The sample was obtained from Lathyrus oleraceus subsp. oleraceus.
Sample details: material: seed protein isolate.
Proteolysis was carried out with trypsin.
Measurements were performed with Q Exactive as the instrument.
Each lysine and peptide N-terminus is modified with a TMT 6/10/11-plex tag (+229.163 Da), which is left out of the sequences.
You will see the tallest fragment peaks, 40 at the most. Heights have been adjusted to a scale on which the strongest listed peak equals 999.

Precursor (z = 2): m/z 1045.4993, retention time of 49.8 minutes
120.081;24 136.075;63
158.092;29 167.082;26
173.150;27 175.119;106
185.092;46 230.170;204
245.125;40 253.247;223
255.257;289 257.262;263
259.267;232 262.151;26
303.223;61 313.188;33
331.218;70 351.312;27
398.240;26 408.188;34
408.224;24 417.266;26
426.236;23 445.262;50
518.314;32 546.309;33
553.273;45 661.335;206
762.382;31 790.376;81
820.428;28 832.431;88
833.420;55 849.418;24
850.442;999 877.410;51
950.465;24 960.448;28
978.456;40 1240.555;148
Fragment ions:
ion	m/z
y1 +R	175.12
y2 +S	262.15
y5 +GAY	553.27
y8 +PSI	850.44
b1 +T	331.22
b2 +N	445.26
b3 +T	546.31
b4 +D	661.34
b5 +E	790.38
b6 +S	877.41
b7 +T	978.46
b9 +FD	1240.56
y1-NH3	158.09
y2-NH3	245.13
y3-NH3	408.19
y8-H2O	832.43
y8-NH3	833.42
b7-H2O	960.45
a1	303.22
a2	417.27
a3	518.31
a5	762.38
a6	849.42
a7	950.47
int PS-H2O	167.08
int PS	185.09
int PSIGA	426.24
immonium F	120.08
immonium Y	136.08
whole tag	230.17
Candidate: TNTDESTFDPSIGAYSR
Certainty: 99%
Chemical formula: C86[13C]4H137N22[15N]O34
Calculated mass: 2088.9803 Da
Precursor error: +1.8 ppm
Intensity explained: 70%
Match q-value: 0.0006
Protein match: Cupin type-1 domain-containing protein (KIW84_024656, A0A9D5BCZ9)
Location: 157-173
Neutral mass: 2088.984 Da
Termini: one end was not made by the enzyme
Order taken from the database: F8-D9, P10-I12, G13-Y15